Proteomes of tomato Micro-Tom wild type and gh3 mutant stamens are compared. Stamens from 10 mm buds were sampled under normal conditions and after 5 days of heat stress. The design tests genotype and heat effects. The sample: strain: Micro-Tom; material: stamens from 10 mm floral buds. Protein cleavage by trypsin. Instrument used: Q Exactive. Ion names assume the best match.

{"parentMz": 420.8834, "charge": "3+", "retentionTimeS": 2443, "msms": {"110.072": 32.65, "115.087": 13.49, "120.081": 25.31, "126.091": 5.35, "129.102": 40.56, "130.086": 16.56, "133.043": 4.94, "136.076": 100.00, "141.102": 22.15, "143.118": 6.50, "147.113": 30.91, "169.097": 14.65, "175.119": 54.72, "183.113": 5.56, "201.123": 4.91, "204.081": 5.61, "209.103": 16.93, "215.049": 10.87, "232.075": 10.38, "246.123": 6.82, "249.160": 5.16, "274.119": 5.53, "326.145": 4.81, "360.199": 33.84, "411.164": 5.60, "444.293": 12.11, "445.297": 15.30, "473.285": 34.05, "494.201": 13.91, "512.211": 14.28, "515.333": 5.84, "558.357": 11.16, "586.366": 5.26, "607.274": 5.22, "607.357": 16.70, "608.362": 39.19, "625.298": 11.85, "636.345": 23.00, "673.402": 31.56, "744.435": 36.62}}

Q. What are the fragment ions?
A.
110.07  Imm-H
136.08  Imm-Y
175.12  y_1
209.10  b_2
360.20  y_3
411.16  b_4
473.29  y_4
494.20  b_5-H2O
512.21  b_5
607.27  b_6-H2O
625.30  b_6
636.35  y_5

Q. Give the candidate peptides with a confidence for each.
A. HASDTLYLGQR
Chance of being right: 99%
Lower-ranked matches: -

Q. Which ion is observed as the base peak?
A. At m/z 136.076: Imm-Y, corresponding to the immonium ion of tyrosine.

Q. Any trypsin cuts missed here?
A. Missed cleavages: none.

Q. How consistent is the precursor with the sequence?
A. Taking 420.8826 as the calculated m/z, the error equals +2.0 ppm.

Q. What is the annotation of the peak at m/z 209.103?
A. m/z 209.103 is labelled b_2, which refers to the first 2 residues (HA), charge 1+.